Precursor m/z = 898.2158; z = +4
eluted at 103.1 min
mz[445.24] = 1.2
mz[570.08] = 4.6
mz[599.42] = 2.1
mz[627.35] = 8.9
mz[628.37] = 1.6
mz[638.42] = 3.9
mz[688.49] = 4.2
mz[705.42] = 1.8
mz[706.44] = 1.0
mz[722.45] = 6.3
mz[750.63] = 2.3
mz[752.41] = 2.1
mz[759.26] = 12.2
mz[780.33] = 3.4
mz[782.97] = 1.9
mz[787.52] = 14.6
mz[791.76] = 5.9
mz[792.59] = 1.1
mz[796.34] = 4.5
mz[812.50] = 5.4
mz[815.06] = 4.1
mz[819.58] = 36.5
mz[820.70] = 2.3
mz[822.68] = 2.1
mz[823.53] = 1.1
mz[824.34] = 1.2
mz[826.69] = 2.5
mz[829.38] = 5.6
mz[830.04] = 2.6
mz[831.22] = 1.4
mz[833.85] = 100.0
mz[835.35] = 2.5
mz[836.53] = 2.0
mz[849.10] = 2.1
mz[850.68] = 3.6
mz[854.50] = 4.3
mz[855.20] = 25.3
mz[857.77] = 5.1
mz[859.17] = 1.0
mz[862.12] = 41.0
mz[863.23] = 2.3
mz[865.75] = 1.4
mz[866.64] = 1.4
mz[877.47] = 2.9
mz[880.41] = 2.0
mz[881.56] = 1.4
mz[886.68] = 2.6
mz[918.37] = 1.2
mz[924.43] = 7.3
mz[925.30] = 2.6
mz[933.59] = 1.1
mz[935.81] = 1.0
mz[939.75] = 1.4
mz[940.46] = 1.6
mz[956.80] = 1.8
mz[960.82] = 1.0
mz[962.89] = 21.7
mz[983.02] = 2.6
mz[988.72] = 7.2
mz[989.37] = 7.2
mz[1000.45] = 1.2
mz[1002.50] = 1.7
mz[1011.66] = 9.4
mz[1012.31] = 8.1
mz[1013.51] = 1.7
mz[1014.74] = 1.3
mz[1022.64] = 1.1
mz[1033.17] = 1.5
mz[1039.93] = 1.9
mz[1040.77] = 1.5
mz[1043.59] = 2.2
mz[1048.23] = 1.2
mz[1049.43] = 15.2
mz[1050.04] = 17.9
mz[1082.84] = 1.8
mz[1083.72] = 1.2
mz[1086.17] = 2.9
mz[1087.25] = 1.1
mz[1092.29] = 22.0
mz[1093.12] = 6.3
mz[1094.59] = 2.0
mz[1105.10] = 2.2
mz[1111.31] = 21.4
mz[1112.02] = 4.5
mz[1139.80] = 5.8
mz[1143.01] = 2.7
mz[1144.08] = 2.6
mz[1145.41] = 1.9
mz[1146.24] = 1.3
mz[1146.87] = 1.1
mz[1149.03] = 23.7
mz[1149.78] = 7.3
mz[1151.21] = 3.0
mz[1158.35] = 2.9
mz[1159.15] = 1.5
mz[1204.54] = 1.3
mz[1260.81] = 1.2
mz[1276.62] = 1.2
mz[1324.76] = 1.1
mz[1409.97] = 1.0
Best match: (+304.21)-GAGHPC(+57.02)YLDK(+304.21)PEEWHTGLLDFLQGLQ (confidence 98%)
Molecular formula: C151[13C]14H247N37[15N]4O46S | Calculated monoisotopic mass: 3588.8321 Da | Source protein: Putative protein-lysine deacylase ABHD14B (ABHD14B, Q96IU4) | Residues the ladder does not order: G1-H4, P5-D9, P11-D20, L25-Q26
Ions assigned:
  1149.03 y17-H2O 2+ or b25 3+
  1092.29 b23 3+
  962.89 b20 3+
  1111.31 b24 3+
  1049.43 b22 3+
  1011.66 b21 3+
  627.35 b4
  854.50 b10 2+
  638.42 b9 2+
  1158.35 y17 2+
  628.37 b4 iso1

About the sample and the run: Derived from Homo sapiens. Conditions of this sample: material: retina (macular punch inferior to fovea); mixed in multiplex: post-mortem interval 12 h and 18 h, 7 donors; fraction: high pH fraction 32% acetonitrile. The digest was prepared with trypsin. Spectra were acquired by CID fragmentation; the instrument was Orbitrap Eclipse. Fragment tolerance: 0.5 m/z.